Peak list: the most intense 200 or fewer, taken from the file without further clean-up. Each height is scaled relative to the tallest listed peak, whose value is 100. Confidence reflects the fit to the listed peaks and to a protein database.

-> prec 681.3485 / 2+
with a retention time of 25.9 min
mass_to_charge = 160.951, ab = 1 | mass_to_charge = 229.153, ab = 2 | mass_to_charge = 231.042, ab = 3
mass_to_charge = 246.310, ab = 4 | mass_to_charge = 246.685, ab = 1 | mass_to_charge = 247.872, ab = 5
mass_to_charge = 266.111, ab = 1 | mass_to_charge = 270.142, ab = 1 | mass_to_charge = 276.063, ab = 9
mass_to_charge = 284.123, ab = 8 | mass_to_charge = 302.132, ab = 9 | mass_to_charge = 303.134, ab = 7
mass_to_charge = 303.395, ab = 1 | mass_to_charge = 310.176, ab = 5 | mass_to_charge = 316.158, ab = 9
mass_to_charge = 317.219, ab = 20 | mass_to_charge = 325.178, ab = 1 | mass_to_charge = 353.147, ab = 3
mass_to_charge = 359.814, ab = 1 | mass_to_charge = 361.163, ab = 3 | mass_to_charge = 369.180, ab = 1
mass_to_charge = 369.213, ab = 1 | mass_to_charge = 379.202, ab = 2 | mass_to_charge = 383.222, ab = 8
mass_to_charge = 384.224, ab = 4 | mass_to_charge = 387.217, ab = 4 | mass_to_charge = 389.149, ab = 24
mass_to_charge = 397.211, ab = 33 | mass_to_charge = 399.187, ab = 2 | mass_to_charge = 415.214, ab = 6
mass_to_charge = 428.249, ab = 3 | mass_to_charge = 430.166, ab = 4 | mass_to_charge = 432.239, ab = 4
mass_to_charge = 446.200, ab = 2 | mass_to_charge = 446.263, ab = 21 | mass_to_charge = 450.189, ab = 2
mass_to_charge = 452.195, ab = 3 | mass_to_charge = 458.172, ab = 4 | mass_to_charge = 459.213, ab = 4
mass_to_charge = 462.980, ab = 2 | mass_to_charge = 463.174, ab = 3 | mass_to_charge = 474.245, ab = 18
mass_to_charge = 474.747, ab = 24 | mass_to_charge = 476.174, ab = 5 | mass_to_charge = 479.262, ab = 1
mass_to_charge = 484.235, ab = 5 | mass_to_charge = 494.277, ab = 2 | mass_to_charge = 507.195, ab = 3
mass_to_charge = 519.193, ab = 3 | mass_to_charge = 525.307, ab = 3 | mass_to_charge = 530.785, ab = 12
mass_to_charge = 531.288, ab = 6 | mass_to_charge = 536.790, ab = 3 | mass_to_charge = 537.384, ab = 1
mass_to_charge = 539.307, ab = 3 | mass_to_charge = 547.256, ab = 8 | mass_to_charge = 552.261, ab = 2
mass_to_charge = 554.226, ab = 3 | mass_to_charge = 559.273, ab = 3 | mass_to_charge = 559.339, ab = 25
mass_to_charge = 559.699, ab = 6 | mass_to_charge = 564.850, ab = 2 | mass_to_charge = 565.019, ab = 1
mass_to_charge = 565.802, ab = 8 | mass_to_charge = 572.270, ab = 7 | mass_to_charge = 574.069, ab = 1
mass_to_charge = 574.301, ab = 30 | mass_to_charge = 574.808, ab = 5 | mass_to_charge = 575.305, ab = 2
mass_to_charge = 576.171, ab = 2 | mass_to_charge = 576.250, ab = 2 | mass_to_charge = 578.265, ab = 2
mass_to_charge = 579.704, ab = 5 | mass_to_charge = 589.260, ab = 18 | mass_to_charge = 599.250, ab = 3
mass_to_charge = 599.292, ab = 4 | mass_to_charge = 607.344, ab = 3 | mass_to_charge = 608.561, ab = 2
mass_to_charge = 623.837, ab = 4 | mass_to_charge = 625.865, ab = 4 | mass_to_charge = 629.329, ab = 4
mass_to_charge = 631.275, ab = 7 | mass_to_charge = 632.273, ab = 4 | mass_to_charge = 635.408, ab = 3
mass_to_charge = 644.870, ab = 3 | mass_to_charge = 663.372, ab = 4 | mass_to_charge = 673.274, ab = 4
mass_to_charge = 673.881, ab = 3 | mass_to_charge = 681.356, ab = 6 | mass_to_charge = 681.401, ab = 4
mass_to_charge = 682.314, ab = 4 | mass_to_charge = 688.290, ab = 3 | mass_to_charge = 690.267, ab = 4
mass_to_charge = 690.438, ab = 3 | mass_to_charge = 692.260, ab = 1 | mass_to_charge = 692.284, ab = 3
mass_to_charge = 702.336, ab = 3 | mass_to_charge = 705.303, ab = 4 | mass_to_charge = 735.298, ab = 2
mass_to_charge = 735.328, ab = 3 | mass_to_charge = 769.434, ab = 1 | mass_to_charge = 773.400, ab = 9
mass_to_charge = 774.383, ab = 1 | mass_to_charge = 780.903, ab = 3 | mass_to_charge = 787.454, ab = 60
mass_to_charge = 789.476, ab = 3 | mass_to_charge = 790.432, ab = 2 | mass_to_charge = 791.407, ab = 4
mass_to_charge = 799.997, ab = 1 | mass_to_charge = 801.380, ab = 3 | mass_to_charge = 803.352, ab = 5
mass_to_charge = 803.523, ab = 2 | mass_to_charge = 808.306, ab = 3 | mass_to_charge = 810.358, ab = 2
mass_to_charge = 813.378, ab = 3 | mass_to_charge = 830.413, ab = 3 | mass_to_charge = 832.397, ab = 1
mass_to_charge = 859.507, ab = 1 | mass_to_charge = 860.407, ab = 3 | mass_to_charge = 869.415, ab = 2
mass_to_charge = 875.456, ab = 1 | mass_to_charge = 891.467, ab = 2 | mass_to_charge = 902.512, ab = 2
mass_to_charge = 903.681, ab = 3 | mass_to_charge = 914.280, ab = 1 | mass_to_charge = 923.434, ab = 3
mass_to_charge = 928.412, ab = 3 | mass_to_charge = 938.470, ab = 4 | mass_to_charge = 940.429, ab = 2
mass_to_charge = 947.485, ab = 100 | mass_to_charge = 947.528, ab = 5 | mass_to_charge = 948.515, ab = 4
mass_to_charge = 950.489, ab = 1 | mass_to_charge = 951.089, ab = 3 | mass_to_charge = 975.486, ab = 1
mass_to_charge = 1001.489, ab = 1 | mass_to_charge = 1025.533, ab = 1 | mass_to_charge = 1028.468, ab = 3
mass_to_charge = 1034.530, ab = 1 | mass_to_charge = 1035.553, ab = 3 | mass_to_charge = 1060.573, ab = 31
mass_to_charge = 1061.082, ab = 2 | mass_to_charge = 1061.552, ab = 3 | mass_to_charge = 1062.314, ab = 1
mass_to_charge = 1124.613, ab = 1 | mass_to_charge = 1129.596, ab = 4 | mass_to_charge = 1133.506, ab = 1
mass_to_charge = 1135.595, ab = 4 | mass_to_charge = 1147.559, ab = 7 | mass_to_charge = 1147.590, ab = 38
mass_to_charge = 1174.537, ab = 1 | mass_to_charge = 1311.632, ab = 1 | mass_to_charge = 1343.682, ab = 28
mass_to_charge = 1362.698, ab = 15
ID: DVSLC(+57.02)DLLEGLK
Chance of being right: 99%
Monoisotopic mass: 1360.6908 Da
Mass error: -6.1 ppm
Share of listed intensity explained: 53%
Cleavages seen: 9 of 11
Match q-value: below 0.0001
Protein: Biosynthetic arginine decarboxylase (speA, B2UM33)
Position in protein: 55-66
Observed mass: 1360.682 Da
Assignments: 317.219 y3 +GLK, 446.263 y4 +E, 559.339 y5 +L, 787.454 y7 +DL, 947.485 y8 +C(+57.02), 474.245 y8^2, 1060.573 y9 +L, 530.785 y9^2, 1147.590 y10 +S, 574.301 y10^2, 623.837 y11^2 +V, 302.132 b3 +DVS, 415.214 b4 +L, 690.267 b6 +C(+57.02)D, 803.352 b7 +L, 428.249 y4-H2O, 769.434 y7-H2O, 1129.596 y10-H2O, 565.802 y10-NH3^2, 284.123 b3-H2O, 397.211 b4-H2O, 276.063 int C(+57.02)D, 389.149 int LC(+57.02)D, 476.174 int SLC(+57.02)D, 531.288 y9^2 13C, 574.808 y10^2 13C, 575.305 y10^2 13C2

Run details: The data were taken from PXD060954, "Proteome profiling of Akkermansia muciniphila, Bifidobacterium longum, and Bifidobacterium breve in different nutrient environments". The analysed material came from Akkermansia muciniphila ATCC BAA-835. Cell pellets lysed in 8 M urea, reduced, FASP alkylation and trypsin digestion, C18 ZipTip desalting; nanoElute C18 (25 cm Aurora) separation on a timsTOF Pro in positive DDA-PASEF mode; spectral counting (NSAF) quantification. Enzyme used for proteolysis: trypsin. The spectra were recorded on timsTOF Pro.